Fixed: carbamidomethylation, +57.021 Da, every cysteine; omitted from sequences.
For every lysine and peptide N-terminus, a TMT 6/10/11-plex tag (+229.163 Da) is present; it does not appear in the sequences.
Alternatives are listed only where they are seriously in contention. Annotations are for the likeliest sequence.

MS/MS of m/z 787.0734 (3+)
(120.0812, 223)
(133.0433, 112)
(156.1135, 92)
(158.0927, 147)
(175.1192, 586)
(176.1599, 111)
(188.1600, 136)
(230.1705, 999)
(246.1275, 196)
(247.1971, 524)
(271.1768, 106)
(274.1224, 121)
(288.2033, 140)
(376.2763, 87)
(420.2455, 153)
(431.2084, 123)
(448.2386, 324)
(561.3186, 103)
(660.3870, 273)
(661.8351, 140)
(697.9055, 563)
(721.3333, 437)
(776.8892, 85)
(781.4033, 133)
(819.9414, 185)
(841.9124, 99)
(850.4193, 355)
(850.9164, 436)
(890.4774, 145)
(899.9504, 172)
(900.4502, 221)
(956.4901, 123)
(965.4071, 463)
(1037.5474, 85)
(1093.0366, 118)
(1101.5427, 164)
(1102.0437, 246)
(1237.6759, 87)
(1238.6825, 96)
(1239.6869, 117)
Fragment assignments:
230.17	intact tag
175.12	y1
697.91	y9^2+
965.41	b6
721.33	b4
850.92	b10^2+ M+1
850.42	b10^2+
448.24	b1
660.39	y5
120.08	immonium F
900.45	b11^2+ M+1
246.13	int. LC-28
819.94	y11^2+
899.95	b11^2+
420.25	a1
158.09	y1-17
890.48	y7
661.84	b7^2+
288.20	y2
781.40	parent-17^3+
956.49	b12^2+
431.21	y3-17
274.12	int. LC
133.04	immonium C(cam)
271.18	y2-17
561.32	y4
776.89	b9-18^2+
1037.55	y8
Potential peptides:
1. W[Dioxidation]GTDEDKFTEVLCLR (very likely, 90%)
Molecular formula: C98[13C]8H165N23[15N]2O33S; Monoisotopic mass: 2358.1931 Da; Mass error: +2.2 ppm; Intensity explained: 79%; Cleavages seen: 10 of 14; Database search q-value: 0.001; Protein match: Annexin A3 (Anxa3, O35639); Precursor neutral mass: 2358.198 Da; Order taken from the database: G2-D4, E5-D6, T9-E10

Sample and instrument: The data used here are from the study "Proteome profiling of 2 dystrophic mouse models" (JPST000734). The sample comes from Mus musculus. Conditions of this sample: strain: C57BL/6 background; material: tibialis anterior muscle; health: mixed: healthy and Duchenne muscular dystrophy models; multiplexed genotypes: wild type, mdx, mdx52 (3 mice each); fraction: IEF fraction 36. Digestion protease: trypsin. How were the spectra acquired? On Q Exactive, using HCD.